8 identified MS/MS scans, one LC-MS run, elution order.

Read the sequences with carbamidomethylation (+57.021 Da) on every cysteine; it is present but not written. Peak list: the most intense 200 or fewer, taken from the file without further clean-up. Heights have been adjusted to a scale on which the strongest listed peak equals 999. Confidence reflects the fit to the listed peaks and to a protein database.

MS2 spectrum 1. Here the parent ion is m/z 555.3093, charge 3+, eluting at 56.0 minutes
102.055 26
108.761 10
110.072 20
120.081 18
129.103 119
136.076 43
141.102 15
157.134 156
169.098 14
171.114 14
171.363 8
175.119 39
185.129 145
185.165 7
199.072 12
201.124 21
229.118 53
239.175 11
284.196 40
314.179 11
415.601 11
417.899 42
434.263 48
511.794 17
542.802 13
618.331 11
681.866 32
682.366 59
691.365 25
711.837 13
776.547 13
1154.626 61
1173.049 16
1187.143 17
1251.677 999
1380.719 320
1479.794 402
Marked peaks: {"102.055": "imm. E", "141.102": "internal PA-CO", "157.134": "a2", "169.098": "internal PA", "175.119": "y1", "185.129": "b2", "201.124": "internal VE-CO", "229.118": "internal VE", "284.196": "b3", "434.263": "y8^2+", "681.866": "y13-H2O^2+", "1154.626": "y11", "1251.677": "y12", "1380.719": "y13", "1479.794": "y14"}
Candidates, best first: {"ALVEPASESPRPALAR": "90%"}

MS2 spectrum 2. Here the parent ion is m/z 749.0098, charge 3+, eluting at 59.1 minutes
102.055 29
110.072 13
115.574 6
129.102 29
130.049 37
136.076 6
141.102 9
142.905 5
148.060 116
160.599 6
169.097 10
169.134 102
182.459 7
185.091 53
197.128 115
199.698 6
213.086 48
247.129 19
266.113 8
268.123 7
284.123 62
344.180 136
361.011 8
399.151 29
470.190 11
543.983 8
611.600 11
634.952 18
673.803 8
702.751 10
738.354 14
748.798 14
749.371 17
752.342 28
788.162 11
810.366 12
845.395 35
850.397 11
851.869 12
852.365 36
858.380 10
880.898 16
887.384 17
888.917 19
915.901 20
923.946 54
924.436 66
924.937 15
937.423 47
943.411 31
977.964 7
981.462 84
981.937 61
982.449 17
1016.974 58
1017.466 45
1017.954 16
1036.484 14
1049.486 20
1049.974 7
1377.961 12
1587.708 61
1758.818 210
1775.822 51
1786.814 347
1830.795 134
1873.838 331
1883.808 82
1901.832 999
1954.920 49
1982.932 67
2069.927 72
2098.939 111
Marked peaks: {"102.055": "imm. E", "130.049": "y1-H2O", "141.102": "internal PA-CO", "148.060": "y1", "169.097": "internal PA", "169.134": "internal PV-CO", "185.091": "a2", "197.128": "internal PV", "213.086": "b2", "247.129": "y2", "266.113": "b3-H2O", "284.123": "b3", "344.180": "y3", "399.151": "b4", "470.190": "b5", "851.869": "b16^2+", "887.384": "b17^2+", "915.901": "b18^2+", "923.946": "y18^2+", "981.462": "y19^2+", "1016.974": "y20^2+", "1049.486": "b21^2+", "1587.708": "b15", "1758.818": "y17-NH3", "1775.822": "y17", "1830.795": "b18", "1873.838": "a19", "1883.808": "b19-H2O", "1901.832": "b19"}
Candidates, best first: {"DPADASGTRWASSREDAGAPVE": "99%"}

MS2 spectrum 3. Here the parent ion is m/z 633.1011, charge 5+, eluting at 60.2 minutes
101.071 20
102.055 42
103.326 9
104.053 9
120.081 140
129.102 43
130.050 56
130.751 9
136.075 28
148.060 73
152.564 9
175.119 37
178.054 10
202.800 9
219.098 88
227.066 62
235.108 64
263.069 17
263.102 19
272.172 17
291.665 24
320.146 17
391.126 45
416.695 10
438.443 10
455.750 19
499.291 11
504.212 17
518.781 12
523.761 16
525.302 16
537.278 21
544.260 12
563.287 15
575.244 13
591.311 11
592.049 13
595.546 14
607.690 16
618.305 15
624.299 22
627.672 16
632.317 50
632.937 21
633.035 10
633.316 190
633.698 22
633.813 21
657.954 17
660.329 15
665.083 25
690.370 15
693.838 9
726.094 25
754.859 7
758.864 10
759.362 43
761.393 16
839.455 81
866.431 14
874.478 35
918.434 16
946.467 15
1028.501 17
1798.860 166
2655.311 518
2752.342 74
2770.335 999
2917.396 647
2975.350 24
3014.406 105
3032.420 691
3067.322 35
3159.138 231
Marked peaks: {"101.071": "imm. Q", "102.055": "a1", "120.081": "imm. F", "130.050": "b1", "175.119": "y1", "227.066": "b2-H2O", "235.108": "internal DF-CO", "263.102": "internal DF", "291.665": "y4^2+", "537.278": "y12^3+", "618.305": "y14^3+", "839.455": "y6", "918.434": "y14-NH3^2+", "2655.311": "y20", "2752.342": "y21-H2O", "2770.335": "y21", "2917.396": "y22", "3014.406": "y23-H2O", "3032.420": "y23"}
Candidates, best first: {"[Acetyl]-SDFDEFERQLNENKQERDKENRHR": "90%"}

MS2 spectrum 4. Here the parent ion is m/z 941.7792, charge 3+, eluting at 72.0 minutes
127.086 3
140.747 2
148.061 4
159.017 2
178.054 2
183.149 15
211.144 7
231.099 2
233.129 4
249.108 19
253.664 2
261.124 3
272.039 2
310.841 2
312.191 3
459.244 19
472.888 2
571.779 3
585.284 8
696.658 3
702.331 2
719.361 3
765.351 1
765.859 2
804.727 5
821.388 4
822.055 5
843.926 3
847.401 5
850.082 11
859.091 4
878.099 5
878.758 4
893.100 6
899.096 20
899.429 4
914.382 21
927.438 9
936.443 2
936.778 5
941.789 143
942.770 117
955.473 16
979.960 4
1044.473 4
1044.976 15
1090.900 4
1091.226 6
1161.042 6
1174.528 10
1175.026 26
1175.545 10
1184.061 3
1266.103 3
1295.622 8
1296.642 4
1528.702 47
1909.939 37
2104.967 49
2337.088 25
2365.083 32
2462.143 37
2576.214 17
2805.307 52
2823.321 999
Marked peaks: {"127.086": "a2", "148.061": "y1", "231.099": "y2-H2O", "249.108": "y2", "459.244": "y4", "585.284": "b10^2+", "719.361": "y6", "847.401": "y20^3+", "914.382": "b8", "955.473": "y15^2+", "979.960": "b16-NH3^2+", "1044.473": "b17-NH3^2+", "1174.528": "b19-NH3^2+", "1175.026": "b19-NH3^2+ 13C", "1295.622": "y10", "1528.702": "b13", "1909.939": "y15", "2104.967": "b17", "2337.088": "a19", "2365.083": "b19", "2462.143": "b20", "2823.321": "p"}
Candidates, best first: {"GPEESREEVRFPDRQYEPYPITE": "90%"}

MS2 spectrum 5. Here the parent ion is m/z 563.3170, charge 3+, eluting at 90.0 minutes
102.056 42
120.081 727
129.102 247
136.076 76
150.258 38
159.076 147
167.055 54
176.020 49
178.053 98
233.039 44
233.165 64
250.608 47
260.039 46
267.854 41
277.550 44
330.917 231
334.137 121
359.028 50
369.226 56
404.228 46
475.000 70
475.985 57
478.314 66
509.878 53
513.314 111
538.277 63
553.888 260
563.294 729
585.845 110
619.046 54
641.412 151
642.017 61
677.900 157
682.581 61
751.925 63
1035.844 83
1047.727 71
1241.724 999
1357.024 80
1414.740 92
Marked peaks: {"102.056": "imm. E", "120.081": "imm. F", "159.076": "a2", "334.137": "b3", "513.314": "y4", "585.845": "y10^2+", "641.412": "y5", "677.900": "y12^2+", "1241.724": "y11"}
Candidates, best first: {"DAFLASESLIKQIPR": "90%"}

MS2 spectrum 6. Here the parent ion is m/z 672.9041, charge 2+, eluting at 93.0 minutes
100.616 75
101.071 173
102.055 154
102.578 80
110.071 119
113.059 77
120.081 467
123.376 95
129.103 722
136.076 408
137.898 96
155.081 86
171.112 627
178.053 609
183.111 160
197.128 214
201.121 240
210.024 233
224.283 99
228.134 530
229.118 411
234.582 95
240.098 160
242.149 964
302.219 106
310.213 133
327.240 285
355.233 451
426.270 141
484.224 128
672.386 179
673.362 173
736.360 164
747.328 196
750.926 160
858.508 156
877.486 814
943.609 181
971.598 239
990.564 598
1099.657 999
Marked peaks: {"101.071": "imm. Q", "136.076": "imm. Y", "171.112": "b2", "228.134": "y2-H2O", "229.118": "y2-NH3", "242.149": "b3", "327.240": "a4", "355.233": "b4", "858.508": "b8", "877.486": "y7", "943.609": "a9", "971.598": "b9", "990.564": "y8", "1099.657": "b10"}
Candidates, best first: {"LGALLARYIQQV": "99%"}

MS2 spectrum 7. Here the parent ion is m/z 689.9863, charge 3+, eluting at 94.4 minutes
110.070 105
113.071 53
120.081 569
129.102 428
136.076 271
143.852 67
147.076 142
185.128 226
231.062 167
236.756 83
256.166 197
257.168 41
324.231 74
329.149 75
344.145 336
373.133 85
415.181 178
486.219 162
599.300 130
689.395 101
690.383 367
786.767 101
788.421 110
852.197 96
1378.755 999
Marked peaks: {"120.081": "imm. F", "147.076": "y2", "231.062": "b2", "256.166": "internal IAA", "257.168": "internal IAA 13C", "344.145": "b3", "415.181": "b4", "486.219": "b5", "599.300": "b6"}
Candidates, best first: {"DDIAALVVDNGSGMCKAGFAG": "90%"}

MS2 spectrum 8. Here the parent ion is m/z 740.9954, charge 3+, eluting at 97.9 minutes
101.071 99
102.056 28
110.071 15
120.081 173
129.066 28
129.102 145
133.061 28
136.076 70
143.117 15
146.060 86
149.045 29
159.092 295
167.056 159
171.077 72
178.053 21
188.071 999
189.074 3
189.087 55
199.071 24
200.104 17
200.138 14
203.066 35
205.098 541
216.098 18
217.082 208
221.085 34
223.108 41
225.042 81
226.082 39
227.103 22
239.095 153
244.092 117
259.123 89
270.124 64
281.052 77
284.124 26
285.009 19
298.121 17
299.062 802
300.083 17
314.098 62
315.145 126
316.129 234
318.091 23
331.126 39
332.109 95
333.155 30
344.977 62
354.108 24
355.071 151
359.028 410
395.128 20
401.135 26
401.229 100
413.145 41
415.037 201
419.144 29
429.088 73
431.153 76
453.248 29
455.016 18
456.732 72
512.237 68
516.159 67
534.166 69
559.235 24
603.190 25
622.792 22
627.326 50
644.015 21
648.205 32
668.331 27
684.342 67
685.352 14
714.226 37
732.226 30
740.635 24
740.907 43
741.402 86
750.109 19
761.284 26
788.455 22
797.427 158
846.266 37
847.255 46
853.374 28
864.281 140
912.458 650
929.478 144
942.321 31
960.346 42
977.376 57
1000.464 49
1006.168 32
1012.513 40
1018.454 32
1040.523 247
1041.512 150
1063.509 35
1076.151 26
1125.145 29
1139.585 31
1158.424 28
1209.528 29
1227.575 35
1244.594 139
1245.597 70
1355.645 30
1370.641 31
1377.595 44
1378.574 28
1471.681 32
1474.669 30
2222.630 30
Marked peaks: {"101.071": "imm. Q", "102.056": "imm. E", "120.081": "imm. F", "159.092": "imm. W", "189.087": "a2", "199.071": "b2-H2O", "205.098": "y1", "217.082": "b2", "284.124": "internal PEG", "300.083": "internal DDS-H2O", "314.098": "b3-H2O", "315.145": "y2-H2O", "316.129": "y2-NH3", "318.091": "internal DDS", "331.126": "internal SEN", "332.109": "b3", "333.155": "y2", "401.135": "b4-H2O", "401.229": "internal PFR", "419.144": "b4", "431.153": "y3-NH3", "512.237": "internal PEGLD", "516.159": "b5-H2O", "534.166": "b5", "603.190": "b6-H2O", "627.326": "internal PFRPE", "684.342": "internal PFRPEG", "732.226": "b7-H2O", "846.266": "b8-H2O", "847.255": "b8-NH3", "864.281": "b8", "960.346": "b9-NH3", "977.376": "b9", "1227.575": "y10-NH3", "1244.594": "y10", "1245.597": "y10 13C", "1377.595": "b12", "1474.669": "b13"}
Candidates, best first: {"TDDSDSENLPFRPEGLDQW": "99%"}

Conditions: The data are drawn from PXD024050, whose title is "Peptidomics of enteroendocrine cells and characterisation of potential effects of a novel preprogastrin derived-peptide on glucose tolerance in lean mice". The biological source of the sample is Mus musculus. Proteolytic digestion was not part of the sample preparation. MS/MS acquired on Q Exactive.